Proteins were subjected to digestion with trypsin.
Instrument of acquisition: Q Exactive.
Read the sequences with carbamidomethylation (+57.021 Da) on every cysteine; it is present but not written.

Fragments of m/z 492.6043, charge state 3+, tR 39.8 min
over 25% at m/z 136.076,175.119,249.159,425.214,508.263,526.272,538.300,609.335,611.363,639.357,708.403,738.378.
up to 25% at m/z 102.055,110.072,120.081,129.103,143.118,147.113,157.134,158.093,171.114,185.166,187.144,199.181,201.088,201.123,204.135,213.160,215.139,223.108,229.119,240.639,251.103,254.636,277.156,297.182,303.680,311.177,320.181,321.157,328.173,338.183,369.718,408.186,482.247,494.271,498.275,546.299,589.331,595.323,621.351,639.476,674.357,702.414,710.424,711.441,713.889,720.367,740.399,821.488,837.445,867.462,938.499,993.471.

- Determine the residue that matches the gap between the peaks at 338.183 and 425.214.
  gap=87.031; residue=serine (S); residue mass=87.032

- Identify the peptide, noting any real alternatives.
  {"RGGGPTLVEALSYR": "99%"}

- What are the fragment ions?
  175.119 (y1) | 338.183 (y2) | 425.214 (y3) | 538.300 (y4) | 609.335 (y5) | 738.378 (y6) | 837.445 (y7) | 328.173 (b4) | 526.272 (b6) | 639.357 (b7) | 320.181 (b7^2) | 369.718 (b8^2) | 867.462 (b9) | 938.499 (b10) | 158.093 (y1-NH3) | 321.157 (y2-NH3) | 408.186 (y3-NH3) | 720.367 (y6-H2O) | 508.263 (b6-H2O) | 254.636 (b6-H2O^2) | 621.351 (b7-H2O) | 311.177 (b7-H2O^2) | 498.275 (a6) | 611.363 (a7) | 185.166 (int(LV-CO)) | 187.144 (int(TL-CO)) | 201.088 (int(EA)) | 201.123 (int(LS)) | 213.160 (int(LV)) | 215.139 (int(TL)) | 223.108 (int(SY-CO)) | 229.119 (int(VE)) | 251.103 (int(SY)) | 102.055 (Imm-E) | 136.076 (Imm-Y)

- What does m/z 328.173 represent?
  The ion at m/z 328.173 is b4, corresponding to the first 4 residues (RGGG), charge 1+.